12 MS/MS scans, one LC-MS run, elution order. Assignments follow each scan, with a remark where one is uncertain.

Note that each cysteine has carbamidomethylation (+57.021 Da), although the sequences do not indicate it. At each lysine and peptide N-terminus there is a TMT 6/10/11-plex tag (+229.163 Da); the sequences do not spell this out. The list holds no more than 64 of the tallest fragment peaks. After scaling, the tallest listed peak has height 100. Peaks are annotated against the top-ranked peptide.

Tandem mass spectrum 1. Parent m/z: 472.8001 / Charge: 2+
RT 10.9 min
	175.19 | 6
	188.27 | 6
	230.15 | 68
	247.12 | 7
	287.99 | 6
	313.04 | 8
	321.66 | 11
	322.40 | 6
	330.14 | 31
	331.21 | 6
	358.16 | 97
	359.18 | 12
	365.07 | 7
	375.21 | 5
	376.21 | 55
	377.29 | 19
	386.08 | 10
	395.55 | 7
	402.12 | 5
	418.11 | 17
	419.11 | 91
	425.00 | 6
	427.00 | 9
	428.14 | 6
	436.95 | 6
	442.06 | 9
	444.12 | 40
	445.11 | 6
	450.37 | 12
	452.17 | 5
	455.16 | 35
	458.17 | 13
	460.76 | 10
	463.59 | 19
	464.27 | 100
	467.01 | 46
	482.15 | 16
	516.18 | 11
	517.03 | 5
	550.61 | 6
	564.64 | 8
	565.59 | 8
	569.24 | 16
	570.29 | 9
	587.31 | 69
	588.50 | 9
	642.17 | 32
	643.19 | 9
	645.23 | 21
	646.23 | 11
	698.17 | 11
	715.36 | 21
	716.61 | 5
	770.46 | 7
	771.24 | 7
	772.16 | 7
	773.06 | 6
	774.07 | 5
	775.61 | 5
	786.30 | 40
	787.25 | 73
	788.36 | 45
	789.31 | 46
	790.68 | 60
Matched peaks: none
Interpretation: not identified

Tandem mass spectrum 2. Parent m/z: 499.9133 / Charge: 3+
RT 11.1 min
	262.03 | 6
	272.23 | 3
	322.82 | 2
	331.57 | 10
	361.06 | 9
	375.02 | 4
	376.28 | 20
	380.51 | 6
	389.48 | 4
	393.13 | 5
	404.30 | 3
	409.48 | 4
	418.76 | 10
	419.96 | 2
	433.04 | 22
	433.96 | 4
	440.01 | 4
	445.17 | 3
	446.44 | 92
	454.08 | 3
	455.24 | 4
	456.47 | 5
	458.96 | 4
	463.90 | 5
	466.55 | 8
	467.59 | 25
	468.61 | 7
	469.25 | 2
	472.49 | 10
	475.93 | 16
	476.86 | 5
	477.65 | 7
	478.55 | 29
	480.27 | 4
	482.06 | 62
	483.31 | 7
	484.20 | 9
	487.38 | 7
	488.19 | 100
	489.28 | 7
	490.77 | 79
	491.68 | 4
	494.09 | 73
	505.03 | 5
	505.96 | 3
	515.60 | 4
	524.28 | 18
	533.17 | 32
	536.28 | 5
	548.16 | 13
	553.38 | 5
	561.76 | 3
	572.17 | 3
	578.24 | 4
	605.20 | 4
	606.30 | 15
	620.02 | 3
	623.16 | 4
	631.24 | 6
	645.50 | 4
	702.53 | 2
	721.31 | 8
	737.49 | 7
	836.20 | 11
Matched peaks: y1 at 376.28, y2 at 433.04, y3 at 548.16, y6 at 836.20, y6^2 at 418.76, b4^2 at 331.57, b8^2 at 533.17, b8-H2O^2 at 524.28, y7^2 or b7^2 at 475.93, parent-H2O^3 at 494.09, y2 13C at 433.96
Interpretation: EMGDSNSDGK [moderate, 75%]; alternatively other [very low, 25%]

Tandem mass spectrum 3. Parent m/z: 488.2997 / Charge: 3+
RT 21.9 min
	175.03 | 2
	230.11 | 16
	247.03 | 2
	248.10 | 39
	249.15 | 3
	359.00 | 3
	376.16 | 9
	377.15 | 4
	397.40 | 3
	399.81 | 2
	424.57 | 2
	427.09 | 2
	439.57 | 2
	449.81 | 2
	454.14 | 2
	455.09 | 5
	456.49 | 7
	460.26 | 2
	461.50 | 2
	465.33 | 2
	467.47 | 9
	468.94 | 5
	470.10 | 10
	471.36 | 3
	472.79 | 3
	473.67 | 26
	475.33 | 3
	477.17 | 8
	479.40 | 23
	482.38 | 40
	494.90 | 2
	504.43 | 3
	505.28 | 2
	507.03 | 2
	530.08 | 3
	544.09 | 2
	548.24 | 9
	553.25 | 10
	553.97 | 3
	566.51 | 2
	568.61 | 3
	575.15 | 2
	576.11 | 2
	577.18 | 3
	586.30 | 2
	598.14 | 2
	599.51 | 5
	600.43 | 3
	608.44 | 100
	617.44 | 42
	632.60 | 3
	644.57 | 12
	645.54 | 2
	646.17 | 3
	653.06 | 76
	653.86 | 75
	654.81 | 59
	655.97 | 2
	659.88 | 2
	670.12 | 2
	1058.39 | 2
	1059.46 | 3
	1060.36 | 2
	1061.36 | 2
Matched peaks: none
Interpretation: no peptide assigned

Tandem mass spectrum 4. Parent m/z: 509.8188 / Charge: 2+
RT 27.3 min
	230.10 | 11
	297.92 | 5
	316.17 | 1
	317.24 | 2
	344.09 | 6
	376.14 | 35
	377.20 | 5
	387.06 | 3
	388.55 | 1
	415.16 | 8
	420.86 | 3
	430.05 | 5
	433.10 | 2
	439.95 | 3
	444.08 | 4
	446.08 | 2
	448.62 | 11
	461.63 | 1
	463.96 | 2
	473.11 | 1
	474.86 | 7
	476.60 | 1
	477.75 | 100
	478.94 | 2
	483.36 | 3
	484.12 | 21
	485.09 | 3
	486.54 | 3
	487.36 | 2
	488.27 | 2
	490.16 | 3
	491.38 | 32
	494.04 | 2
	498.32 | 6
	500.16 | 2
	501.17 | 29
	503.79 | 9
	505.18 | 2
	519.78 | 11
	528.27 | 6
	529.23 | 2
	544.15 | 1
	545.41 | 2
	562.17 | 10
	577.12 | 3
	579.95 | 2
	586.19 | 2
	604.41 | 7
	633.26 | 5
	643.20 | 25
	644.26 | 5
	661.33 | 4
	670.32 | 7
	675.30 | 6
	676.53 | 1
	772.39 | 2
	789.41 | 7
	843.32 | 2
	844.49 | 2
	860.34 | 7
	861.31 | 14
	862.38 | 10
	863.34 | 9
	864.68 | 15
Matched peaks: none
Interpretation: no reliable match

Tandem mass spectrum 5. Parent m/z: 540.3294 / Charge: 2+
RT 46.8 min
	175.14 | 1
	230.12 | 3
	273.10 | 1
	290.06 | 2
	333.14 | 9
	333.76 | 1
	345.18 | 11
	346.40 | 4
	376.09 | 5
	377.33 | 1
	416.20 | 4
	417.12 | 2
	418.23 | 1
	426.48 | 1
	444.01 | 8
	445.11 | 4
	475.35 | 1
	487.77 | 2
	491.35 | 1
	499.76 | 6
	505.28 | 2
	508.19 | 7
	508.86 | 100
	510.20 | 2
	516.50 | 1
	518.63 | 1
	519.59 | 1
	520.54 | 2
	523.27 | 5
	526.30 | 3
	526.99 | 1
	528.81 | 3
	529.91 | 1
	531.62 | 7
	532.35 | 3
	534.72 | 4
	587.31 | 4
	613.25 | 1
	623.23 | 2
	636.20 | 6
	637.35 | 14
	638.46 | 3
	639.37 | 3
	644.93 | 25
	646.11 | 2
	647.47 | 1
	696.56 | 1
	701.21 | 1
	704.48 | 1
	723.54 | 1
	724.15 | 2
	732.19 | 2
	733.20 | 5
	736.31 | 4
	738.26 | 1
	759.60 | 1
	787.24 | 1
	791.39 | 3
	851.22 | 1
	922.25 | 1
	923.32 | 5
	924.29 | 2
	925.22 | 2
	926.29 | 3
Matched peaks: none
Interpretation: no peptide assigned

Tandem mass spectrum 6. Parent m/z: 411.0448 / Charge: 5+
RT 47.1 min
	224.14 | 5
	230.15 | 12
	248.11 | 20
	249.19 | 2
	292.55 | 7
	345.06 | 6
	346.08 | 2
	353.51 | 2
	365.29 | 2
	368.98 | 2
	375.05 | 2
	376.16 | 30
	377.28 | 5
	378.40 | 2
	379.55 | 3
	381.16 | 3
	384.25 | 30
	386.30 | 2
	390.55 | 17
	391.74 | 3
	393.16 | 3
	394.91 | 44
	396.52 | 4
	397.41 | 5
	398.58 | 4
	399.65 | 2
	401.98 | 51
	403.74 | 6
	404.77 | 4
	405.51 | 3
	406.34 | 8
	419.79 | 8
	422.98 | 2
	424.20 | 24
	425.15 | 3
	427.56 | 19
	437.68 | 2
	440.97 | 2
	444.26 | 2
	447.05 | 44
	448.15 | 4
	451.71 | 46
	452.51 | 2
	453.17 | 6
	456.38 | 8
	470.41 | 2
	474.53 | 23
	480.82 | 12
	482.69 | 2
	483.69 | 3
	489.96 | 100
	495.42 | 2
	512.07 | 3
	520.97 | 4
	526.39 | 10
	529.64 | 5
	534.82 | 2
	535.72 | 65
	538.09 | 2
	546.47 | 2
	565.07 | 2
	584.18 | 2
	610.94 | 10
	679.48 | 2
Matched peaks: none
Interpretation: no confident match

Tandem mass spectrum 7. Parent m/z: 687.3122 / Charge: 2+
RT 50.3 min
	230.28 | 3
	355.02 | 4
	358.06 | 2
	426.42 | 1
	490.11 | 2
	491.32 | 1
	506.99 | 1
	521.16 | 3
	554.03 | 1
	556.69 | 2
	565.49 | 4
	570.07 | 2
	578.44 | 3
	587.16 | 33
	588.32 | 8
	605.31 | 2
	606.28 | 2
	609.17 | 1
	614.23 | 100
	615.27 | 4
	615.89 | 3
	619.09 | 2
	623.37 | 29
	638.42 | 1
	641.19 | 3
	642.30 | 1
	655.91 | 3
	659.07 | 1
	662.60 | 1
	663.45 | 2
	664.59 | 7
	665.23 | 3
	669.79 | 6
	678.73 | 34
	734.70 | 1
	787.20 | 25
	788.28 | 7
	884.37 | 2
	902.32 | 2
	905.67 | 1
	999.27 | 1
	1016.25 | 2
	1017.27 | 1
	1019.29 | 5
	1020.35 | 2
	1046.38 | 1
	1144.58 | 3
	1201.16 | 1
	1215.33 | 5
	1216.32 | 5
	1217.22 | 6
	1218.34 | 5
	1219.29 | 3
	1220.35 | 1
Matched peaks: none
Interpretation: unknown

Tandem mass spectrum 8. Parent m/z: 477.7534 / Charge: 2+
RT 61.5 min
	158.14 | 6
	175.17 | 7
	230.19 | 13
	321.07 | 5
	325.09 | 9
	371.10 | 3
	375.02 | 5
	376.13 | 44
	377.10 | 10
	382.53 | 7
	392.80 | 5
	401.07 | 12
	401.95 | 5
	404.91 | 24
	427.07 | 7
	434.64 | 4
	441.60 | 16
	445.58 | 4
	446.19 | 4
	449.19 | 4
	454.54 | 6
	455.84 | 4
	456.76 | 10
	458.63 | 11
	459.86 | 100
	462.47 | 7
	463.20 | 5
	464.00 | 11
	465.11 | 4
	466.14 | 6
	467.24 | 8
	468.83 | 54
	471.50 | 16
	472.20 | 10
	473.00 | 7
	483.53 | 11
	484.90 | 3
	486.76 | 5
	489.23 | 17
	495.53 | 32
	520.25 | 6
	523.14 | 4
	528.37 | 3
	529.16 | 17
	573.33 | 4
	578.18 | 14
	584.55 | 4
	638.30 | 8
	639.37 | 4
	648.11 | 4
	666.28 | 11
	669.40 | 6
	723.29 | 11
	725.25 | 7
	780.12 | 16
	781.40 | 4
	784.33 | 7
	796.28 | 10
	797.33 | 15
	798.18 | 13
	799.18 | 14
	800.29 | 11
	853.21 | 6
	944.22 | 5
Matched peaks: none
Interpretation: no peptide assigned

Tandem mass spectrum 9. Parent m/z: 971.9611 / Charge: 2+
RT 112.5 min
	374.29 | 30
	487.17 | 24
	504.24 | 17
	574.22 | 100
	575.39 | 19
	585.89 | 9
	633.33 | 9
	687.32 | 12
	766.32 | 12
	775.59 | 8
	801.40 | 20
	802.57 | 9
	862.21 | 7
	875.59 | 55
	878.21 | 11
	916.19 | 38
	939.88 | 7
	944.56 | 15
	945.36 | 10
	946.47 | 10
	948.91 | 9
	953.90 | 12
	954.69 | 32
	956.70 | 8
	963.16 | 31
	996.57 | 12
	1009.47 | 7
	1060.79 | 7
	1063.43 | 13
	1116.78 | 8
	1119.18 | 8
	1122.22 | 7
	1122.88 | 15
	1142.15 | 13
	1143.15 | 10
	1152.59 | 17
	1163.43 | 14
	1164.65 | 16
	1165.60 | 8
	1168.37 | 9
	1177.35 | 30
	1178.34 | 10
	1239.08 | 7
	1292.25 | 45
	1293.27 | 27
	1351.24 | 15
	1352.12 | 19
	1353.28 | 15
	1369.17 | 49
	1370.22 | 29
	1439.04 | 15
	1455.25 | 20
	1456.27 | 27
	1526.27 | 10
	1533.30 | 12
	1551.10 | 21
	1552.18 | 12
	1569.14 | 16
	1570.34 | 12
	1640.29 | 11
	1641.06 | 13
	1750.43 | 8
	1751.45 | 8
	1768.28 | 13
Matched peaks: none
Interpretation: unidentified

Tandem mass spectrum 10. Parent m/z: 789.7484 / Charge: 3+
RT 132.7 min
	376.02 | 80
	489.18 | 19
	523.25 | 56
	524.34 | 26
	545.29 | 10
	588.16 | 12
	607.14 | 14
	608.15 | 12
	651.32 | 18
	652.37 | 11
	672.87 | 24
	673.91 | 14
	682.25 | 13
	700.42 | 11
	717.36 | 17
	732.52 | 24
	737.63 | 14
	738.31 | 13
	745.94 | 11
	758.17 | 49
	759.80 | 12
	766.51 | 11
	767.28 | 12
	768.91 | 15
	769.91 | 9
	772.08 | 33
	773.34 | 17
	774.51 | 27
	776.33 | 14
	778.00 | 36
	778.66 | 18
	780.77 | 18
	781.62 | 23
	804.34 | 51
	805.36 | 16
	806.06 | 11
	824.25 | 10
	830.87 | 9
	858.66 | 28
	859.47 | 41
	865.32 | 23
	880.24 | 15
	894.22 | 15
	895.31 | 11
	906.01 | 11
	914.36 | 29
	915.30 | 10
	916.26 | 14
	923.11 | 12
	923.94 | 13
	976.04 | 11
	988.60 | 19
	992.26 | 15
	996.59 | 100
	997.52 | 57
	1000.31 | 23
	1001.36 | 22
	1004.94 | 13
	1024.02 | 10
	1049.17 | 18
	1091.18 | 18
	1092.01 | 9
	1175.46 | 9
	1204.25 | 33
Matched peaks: y1 at 376.02, y2 at 523.25, y3 at 651.32, b4 at 717.36, b5 at 804.34, b11^2 at 672.87, b15^2 at 923.11, b16^2 at 996.59, a5 at 776.33, y2 13C at 524.34, b5 13C at 805.36
Interpretation: MENLSPVSSGLENEQFK [very high, 99%]
Elemental formula: C97[13C]8H169N23[15N]2O34S
Matched intensity: 30%
Protein: Protein phosphatase 1E (Ppm1e, Q80TL0)

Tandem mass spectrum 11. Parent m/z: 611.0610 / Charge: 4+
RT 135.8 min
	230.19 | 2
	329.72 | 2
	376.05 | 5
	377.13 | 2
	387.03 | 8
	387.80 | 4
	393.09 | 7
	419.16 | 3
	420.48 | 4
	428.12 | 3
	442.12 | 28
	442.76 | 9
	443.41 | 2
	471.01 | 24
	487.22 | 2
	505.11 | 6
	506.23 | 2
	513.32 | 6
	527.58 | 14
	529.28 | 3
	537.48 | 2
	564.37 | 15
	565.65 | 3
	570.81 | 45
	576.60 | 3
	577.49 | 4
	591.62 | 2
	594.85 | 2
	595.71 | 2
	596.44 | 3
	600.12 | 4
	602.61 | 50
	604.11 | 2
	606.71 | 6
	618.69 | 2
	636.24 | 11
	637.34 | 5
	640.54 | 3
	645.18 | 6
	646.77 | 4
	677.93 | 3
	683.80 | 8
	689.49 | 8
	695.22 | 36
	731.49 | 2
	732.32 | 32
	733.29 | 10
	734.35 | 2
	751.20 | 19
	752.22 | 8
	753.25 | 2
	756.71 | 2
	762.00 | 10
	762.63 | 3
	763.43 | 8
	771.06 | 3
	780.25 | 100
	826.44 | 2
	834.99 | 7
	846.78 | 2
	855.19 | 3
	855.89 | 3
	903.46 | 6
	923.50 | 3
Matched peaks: none
Interpretation: unknown

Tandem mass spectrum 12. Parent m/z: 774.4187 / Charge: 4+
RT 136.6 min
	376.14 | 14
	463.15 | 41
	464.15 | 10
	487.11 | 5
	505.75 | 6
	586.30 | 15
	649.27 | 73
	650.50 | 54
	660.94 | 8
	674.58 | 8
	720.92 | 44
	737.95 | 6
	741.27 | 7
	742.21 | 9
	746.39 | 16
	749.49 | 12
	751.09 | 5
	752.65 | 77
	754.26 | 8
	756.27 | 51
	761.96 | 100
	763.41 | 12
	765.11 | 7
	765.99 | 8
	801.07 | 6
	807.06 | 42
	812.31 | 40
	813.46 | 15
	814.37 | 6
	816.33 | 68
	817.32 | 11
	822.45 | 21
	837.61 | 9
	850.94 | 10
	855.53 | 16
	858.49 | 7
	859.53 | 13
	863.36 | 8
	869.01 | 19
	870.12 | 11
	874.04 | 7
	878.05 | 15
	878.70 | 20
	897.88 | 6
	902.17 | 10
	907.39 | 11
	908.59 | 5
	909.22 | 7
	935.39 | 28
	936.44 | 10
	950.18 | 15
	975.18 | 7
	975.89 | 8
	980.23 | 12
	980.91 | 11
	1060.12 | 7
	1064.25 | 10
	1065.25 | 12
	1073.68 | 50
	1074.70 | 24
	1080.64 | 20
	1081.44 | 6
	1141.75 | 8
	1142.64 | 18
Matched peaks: y1 at 376.14, y3 at 649.27, y7^2 at 660.94, y12^2 at 863.36, y18^2 at 1141.75, b3 at 586.30, b15^2 at 859.53, b18^2 at 980.91, y13-H2O^2 at 897.88, b13-H2O^2 at 763.41, b14-H2O^2 at 807.06, b14^2 or b20^3 at 816.33, y13^2 or b22^3 at 907.39
Interpretation: AERNIHTGSSSSSSSGSVKQLCK [low, 60%]; alternatively other [low, 40%]

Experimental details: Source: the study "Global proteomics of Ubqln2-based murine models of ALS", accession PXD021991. Organisms in this study: Homo sapiens and Mus musculus. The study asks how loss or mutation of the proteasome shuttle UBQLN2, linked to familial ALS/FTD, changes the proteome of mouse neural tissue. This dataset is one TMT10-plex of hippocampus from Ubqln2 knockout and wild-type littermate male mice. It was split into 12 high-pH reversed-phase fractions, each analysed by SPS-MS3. Experimental condition: material: hippocampus; tmt channels: Ubqln2 knockout and wild type littermates mixed; method: TMT10-plex SPS-MS3, Orbitrap Fusion; fraction: 5. Proteins were subjected to digestion with trypsin. Acquired with CID fragmentation. Expect fragment mass errors of up to 0.5 m/z.